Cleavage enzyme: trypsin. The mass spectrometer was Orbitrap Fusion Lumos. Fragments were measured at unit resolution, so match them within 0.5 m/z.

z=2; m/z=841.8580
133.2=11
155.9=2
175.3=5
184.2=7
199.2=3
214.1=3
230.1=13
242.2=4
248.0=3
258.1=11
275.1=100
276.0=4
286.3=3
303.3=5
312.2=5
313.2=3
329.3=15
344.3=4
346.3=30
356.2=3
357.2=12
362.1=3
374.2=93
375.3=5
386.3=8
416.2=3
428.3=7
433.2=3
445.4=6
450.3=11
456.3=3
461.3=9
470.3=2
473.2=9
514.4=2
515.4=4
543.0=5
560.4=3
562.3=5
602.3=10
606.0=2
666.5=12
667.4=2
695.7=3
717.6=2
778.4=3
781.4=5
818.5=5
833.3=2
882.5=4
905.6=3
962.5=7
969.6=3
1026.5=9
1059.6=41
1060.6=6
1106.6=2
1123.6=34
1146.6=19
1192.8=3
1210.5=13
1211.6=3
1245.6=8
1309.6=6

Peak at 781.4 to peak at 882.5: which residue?
It works out to 101.1, which fits threonine (T) (residue mass 101.0).

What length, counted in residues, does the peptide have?
15 residues in total.

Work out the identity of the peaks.
133.2: a1+, 258.1: b2-NH3+, 275.1: b2+, 286.3: y2-NH3+, 303.3: y2+, 346.3: a3+, 356.2: b3-H2O+, 357.2: b3-NH3+, 374.2: b3+, 375.3: b3+ iso1, 445.4: a4+, 450.3: y3+, 456.3: b4-NH3+, 473.2: b4+, 562.3: y10++, 666.5: y5+, 667.4: y5+ iso1, 781.4: y6+, 882.5: y7+, 969.6: y8+, 1026.5: y9+, 1123.6: y10+, 1210.5: y11+, 1211.6: y11+ iso1, 1309.6: y12+

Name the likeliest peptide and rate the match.
C[+57.0215]NVVSPGSTDTDM[+15.9949]QR, 99%

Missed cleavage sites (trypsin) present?
None.

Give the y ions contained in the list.
y2, y3, y5, y6, y7, y8, y9, y10, y11 and y12.

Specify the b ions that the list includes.
b2, b3 and b4.